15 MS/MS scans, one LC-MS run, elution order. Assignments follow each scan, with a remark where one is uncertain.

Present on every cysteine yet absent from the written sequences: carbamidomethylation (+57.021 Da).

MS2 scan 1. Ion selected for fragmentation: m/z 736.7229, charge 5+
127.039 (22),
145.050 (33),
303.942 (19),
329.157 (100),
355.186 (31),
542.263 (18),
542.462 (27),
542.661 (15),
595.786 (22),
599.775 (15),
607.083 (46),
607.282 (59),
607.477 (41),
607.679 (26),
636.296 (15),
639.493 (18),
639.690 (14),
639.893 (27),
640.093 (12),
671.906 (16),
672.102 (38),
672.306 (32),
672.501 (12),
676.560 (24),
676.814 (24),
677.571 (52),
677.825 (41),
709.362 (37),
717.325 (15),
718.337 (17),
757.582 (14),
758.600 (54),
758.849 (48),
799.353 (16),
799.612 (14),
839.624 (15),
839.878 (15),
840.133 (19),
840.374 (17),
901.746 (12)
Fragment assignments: -
Peptide call: no confident match
Observed mass: 3678.578 Da

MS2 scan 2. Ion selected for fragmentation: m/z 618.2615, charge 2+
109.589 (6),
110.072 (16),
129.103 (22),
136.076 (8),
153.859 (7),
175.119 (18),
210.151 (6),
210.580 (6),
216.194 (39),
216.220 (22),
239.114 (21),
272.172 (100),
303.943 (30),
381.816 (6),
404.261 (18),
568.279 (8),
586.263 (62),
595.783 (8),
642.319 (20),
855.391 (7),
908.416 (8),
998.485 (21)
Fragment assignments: -
Peptide call: no peptide assigned
Observed mass: 1234.508 Da

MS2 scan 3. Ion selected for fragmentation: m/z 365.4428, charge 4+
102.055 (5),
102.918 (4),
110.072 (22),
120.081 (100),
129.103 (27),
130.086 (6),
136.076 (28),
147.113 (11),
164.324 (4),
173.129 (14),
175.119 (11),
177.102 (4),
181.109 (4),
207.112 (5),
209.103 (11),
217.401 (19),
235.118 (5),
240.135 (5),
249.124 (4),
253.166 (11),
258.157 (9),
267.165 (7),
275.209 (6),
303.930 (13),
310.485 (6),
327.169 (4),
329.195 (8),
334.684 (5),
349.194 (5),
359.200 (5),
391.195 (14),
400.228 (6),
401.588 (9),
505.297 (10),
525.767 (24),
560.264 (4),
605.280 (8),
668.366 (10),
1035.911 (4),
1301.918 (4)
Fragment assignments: -
Peptide call: no peptide assigned
Observed mass: 1457.742 Da

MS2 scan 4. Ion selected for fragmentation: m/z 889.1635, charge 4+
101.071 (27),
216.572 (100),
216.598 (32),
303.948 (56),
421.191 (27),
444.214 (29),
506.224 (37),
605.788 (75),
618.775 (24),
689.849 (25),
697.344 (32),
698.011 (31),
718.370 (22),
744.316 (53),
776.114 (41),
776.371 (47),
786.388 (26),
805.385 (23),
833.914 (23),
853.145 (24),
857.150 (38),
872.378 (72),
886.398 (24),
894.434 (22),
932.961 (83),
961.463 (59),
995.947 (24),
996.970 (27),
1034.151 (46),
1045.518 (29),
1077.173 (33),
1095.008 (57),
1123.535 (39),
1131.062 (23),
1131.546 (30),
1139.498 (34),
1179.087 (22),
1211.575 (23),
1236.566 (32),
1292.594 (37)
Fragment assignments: -
Peptide call: no peptide assigned
Observed mass: 3552.625 Da

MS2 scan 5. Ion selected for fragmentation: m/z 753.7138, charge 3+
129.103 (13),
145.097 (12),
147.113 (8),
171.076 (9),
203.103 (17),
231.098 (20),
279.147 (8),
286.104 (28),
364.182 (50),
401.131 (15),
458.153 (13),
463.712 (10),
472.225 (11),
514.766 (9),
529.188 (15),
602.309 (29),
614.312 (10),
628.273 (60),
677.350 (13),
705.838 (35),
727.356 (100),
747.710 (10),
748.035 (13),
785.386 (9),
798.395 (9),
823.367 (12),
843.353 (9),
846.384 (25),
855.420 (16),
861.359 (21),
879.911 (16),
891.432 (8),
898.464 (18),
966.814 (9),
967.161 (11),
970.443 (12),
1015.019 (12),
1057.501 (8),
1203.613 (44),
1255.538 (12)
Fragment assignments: -
Peptide call: unidentified
Observed mass: 2258.120 Da

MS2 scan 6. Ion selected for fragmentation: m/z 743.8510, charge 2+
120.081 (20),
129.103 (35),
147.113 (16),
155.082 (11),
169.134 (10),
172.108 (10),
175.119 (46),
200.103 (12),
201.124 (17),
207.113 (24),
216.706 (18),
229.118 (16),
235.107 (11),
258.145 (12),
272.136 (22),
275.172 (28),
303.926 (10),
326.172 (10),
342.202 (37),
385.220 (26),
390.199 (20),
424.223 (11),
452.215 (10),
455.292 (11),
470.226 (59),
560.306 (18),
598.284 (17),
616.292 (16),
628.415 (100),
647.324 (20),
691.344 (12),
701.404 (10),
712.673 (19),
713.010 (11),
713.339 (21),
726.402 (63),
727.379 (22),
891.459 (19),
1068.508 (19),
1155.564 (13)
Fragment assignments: -
Peptide call: not identified
Observed mass: 1485.687 Da

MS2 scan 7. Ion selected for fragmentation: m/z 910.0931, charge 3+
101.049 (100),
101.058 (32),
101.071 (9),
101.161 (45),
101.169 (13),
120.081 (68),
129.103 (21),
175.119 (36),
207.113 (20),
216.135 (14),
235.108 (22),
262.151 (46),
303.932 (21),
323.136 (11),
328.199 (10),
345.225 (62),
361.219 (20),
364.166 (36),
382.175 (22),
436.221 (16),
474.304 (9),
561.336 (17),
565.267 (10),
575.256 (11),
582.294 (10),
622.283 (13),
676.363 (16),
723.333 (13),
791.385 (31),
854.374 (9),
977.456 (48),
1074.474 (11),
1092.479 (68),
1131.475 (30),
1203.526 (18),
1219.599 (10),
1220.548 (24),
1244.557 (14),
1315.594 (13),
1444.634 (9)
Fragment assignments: -
Peptide call: no confident match
Observed mass: 2727.257 Da

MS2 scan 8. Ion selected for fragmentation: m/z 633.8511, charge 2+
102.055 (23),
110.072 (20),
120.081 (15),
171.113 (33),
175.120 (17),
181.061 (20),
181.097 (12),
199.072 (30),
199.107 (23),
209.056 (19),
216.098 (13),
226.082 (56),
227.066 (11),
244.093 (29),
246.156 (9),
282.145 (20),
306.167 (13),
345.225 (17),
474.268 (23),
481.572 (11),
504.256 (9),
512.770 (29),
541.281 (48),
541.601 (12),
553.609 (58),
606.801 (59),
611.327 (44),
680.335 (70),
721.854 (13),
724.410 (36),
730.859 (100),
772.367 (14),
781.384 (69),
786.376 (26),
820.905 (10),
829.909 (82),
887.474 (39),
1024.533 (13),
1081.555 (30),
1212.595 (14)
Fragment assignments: -
Peptide call: not identified
Observed mass: 1265.688 Da
Seems to contain ions of: ENPTTFMGHYLHEVAR [z=3] - 175.120 -> y1 | 244.093 -> b2 | 246.156 -> y2 | 345.225 -> y3 | 474.268 -> y4 | 611.327 -> y5 | 724.410 -> y6 | 887.474 -> y7 | 1024.533 -> y8 | 1081.555 -> y9 | 1212.595 -> y10

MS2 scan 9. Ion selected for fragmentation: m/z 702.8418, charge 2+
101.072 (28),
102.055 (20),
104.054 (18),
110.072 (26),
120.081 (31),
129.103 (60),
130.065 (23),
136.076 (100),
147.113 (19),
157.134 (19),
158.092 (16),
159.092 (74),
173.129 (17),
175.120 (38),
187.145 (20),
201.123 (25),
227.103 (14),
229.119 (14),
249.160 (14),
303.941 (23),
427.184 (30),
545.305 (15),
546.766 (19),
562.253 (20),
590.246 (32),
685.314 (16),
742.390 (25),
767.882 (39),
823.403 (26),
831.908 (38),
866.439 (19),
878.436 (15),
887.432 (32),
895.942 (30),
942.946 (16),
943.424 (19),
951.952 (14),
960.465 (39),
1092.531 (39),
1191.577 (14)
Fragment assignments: -
Peptide call: no peptide assigned
Observed mass: 1403.669 Da

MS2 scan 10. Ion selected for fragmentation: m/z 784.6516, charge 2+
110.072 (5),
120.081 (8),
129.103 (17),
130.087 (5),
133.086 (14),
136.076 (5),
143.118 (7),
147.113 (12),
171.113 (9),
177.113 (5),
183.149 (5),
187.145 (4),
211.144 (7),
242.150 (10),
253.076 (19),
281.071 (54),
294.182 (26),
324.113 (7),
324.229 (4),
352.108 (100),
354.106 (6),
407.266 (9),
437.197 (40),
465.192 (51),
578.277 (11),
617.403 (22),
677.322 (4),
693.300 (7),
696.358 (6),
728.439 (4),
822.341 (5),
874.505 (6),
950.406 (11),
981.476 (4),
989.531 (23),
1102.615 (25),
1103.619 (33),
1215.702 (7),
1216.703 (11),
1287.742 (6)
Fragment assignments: -
Peptide call: no confident match
Observed mass: 1567.289 Da

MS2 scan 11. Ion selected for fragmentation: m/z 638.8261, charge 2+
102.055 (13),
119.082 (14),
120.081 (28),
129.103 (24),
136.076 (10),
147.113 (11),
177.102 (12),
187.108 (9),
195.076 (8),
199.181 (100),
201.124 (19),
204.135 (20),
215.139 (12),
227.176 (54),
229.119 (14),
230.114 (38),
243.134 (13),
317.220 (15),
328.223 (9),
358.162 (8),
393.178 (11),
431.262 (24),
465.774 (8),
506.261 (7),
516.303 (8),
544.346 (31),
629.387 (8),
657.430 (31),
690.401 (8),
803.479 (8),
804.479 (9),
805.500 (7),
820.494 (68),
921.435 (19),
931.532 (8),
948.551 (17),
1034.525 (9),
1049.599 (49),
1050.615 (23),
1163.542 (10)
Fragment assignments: 921.435 -> y8 | 1034.525 -> y9 +I | 1163.542 -> y10 +E | 243.134 -> b2 +IE | 215.139 -> a2 | 328.223 -> a3 | 102.055 -> immonium E
Peptide call: IEISQSDSLER (weak, 45%); IDRTDAISEEK (very weak, 5%)
The fragments do not clearly separate these candidates.
Observed mass: 1275.638 Da
Probably mixed in: LLTQYILNLGK [z=2] - 147.113 -> y1 | 204.135 -> y2 | 227.176 -> b2 | 317.220 -> y3 | 431.262 -> y4 | 544.346 -> y5 | 657.430 -> y6 | 820.494 -> y7 | 948.551 -> y8 | 1049.599 -> y9

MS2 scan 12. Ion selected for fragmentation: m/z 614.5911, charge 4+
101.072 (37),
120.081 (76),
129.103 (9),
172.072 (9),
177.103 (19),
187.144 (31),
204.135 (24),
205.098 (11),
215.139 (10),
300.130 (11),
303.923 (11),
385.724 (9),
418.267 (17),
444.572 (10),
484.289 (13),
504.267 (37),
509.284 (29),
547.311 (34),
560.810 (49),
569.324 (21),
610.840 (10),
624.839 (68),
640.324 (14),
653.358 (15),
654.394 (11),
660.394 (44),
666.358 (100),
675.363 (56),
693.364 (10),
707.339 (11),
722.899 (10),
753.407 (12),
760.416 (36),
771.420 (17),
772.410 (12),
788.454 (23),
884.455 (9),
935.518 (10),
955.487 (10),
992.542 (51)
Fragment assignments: -
Peptide call: unassigned
Observed mass: 2454.335 Da
Seems to contain ions of: GNQLQEFAAMLMPHQK [z=3] - 172.072 -> b2 | 300.130 -> b3 | 509.284 -> y4 | 640.324 -> y5 | 753.407 -> y6 | 955.487 -> y8

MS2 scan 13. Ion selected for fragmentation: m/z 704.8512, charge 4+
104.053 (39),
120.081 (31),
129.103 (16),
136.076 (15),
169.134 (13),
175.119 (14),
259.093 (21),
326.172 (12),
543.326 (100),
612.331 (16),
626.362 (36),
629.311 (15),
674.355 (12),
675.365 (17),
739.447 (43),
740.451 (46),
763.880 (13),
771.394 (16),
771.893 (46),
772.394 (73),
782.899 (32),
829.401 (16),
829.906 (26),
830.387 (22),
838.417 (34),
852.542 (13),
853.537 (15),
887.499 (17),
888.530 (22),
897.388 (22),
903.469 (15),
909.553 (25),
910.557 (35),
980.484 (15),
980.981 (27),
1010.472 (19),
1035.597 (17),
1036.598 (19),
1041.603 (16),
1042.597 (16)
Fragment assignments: -
Peptide call: no confident match
Observed mass: 2815.376 Da

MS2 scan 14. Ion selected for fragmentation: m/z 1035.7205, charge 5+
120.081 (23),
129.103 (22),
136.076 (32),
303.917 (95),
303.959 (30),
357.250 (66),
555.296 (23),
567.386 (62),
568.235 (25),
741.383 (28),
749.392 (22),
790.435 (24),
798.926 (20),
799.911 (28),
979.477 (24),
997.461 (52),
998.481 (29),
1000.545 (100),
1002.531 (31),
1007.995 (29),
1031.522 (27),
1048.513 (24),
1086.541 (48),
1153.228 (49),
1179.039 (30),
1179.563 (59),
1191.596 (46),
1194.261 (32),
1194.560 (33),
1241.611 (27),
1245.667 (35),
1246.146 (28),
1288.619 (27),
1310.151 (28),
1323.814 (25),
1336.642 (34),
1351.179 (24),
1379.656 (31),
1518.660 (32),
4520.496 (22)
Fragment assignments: -
Peptide call: none found
Observed mass: 5173.566 Da

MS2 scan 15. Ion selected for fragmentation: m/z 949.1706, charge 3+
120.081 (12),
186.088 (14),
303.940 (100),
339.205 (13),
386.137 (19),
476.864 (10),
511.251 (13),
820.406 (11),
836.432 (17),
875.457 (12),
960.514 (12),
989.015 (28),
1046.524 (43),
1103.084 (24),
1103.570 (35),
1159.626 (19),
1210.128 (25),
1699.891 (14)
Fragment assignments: -
Peptide call: no peptide assigned
Observed mass: 2844.490 Da

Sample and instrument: Source organism: Mus musculus. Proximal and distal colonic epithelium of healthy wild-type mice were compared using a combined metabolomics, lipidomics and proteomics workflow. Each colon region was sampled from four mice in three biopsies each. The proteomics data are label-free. MTBE/MeOH/NH4Cl extraction; protein pellet lysed in urea, reduced, alkylated, trypsin digested, C18 desalted; nanoLC Q Exactive HF-X, DDA, positive mode. Conditions of this sample: genotype: wild type; health: healthy. Protease for the digest: trypsin. The spectra come from Q Exactive HF-X, and fragmentation was by HCD.